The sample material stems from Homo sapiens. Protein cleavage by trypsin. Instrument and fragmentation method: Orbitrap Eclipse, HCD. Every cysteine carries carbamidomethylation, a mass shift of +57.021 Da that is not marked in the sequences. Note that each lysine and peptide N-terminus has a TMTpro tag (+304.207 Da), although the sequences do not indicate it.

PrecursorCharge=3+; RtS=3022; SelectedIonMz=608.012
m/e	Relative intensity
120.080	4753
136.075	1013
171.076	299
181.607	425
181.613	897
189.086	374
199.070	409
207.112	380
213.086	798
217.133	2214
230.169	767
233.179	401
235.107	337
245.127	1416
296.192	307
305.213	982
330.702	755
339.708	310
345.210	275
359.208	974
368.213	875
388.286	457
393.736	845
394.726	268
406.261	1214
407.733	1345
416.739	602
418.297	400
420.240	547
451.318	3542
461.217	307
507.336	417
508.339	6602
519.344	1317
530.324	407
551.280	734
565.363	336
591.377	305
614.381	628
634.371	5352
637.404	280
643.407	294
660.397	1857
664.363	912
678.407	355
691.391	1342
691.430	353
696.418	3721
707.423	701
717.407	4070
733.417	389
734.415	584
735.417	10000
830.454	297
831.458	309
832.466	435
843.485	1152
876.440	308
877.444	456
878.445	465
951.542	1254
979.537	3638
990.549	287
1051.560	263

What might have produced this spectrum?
{"TLDTPFFSTGK": "near certain"}

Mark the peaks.
120.080 is F immonium; 171.076 is internal ST-H2O; 189.086 is internal ST; 207.112 is internal FS-CO; 217.133 is internal PF-CO; 235.107 is internal FS; 245.127 is internal PF; 296.192 is y3-H2O^2; 305.213 is tag ion; 339.708 is y4-H2O^2; 406.261 is b1; 451.318 is y1; 508.339 is y2; 519.344 is b2; 591.377 is y3-H2O; 634.371 is b3; 678.407 is y4-H2O; 696.418 is y4; 707.423 is a4; 717.407 is b4-H2O; 735.417 is b4; 832.466 is b5; 843.485 is y5; 951.542 is a6; 979.537 is b6; 990.549 is y6

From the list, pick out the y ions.
y1, y2, y4, y5 and y6.

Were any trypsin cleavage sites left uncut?
No missed cleavages.

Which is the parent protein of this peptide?
Centromere protein C (CENPC, Q03188), residues 861 to 871.